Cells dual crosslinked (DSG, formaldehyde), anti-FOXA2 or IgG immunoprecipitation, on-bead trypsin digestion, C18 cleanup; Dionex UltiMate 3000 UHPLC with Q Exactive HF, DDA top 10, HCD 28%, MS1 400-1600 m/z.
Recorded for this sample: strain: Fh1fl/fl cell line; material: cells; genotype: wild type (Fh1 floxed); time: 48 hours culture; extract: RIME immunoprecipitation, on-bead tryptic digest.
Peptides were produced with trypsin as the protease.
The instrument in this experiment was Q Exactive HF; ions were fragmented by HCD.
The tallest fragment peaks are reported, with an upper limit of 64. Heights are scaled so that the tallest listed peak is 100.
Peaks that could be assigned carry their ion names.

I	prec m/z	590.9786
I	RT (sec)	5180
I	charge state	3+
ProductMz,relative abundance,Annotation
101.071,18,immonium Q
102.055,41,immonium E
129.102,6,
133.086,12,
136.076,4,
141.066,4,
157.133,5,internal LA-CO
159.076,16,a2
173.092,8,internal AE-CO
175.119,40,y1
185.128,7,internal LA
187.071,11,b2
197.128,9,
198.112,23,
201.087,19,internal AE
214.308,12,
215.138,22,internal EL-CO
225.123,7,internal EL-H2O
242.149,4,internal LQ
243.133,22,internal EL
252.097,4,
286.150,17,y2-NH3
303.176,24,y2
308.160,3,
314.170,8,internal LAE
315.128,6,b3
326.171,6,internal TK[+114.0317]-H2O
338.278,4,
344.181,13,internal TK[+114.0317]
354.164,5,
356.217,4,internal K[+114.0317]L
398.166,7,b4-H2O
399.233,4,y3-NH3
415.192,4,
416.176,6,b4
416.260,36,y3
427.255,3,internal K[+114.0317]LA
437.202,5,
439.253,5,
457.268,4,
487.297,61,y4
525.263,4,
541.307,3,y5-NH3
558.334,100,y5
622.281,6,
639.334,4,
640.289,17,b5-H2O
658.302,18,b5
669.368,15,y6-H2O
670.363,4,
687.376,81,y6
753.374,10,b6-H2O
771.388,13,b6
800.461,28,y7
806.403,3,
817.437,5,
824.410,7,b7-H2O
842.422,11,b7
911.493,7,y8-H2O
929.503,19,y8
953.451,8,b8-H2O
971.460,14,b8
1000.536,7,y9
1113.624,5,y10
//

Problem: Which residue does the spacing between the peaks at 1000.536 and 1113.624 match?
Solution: The difference is 113.088, which corresponds to leucine or isoleucine (L/I), residue mass 113.084.

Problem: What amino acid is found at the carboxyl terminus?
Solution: Arginine (R).

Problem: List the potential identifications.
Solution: DAQTK[+114.0317]LAELEAALQR [0.90]

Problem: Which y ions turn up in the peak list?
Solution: y1, y2, y3, y4, y5, y6, y7, y8, y9 and y10.

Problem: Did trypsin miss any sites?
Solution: Zero missed sites.

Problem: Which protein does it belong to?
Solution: Keratin, type II cytoskeletal 8 (Krt8, P11679), residues 354 to 368.